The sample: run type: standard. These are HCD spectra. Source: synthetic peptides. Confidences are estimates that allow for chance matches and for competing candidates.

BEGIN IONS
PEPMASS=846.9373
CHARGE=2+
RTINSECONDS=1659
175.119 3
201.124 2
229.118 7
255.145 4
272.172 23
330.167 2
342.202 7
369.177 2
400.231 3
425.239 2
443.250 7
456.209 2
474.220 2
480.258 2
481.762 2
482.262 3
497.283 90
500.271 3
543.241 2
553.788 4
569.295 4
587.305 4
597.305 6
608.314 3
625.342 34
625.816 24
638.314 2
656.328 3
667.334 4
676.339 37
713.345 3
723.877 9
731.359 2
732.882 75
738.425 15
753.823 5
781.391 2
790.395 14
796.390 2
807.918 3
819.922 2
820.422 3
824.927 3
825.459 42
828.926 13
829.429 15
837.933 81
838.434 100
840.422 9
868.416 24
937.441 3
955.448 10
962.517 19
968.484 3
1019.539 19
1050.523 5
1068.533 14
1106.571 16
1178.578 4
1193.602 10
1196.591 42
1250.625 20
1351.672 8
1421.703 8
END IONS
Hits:
1. LDLTGSSGHSLQPQPR	0.99
Chemical formula: C71H117N23O25
Monoisotopic mass: 1691.8591 Da
Precursor neutral mass: 1691.860 Da
Residues whose order the peaks leave open: none
Ion assignments:
175.119	y1
272.172	y2
400.231	y3
497.283	y4
625.342	y5
738.425	y6
825.459	y7
962.517	y8
481.762	y8(2+)
1019.539	y9
1106.571	y10
553.788	y10(2+)
1193.602	y11
597.305	y11(2+)
1250.625	y12
625.816	y12(2+)
1351.672	y13
676.339	y13(2+)
732.882	y14(2+)
790.395	y15(2+)
229.118	b2
342.202	b3
443.250	b4
500.271	b5
587.305	b6
731.359	b8
868.416	b9
955.448	b10
1068.533	b11
1196.591	b12
1421.703	b14
255.145	y2-NH3
480.258	y4-NH3
608.314	y5-NH3
667.334	y13-H2O(2+)
723.877	y14-H2O(2+)
781.391	y15-H2O(2+)
425.239	b4-H2O
482.262	b5-H2O
569.295	b6-H2O
656.328	b7-H2O
713.345	b8-H2O
937.441	b10-H2O
1050.523	b11-H2O
1178.578	b12-H2O
638.314	b13-H2O(2+)
201.124	a2
840.422	a9
837.933	parent-H2O(2+)
330.167	int(DLT)
838.434	parent-H2O(2+) iso1